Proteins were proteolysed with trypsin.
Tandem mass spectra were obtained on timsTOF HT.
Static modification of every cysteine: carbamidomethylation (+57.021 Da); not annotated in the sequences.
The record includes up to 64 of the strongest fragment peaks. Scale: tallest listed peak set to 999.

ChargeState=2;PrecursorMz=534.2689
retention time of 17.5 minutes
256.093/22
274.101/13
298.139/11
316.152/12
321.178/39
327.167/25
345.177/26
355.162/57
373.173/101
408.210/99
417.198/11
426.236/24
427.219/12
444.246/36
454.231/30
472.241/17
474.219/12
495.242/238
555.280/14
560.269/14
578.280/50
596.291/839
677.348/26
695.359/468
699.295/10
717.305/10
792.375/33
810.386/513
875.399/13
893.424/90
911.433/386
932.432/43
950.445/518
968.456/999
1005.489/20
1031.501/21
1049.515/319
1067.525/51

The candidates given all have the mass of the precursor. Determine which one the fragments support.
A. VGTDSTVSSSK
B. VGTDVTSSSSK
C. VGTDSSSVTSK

(B)
Matched b and y fragment ions: 7 for A, 10 for B and 5 for C.

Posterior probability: 0.99
Peak assignments: 321.178 [y3] | 408.210 [y4] | 495.242 [y5] | 596.291 [y6] | 695.359 [y7] | 810.386 [y8] | 911.433 [y9] | 968.456 [y10] | 373.173 [b4] | 472.241 [b5] | 578.280 [y6-18] | 677.348 [y7-18] | 792.375 [y8-18] | 893.424 [y9-18] | 950.445 [y10-18] | 355.162 [b4-18] | 454.231 [b5-18] | 555.280 [b6-18] | 345.177 [a4] | 444.246 [a5] | 1067.525 [precursor] | 298.139 [int(TDV-18)] | 316.152 [int(TDV)] | 417.198 [int(TDVT)]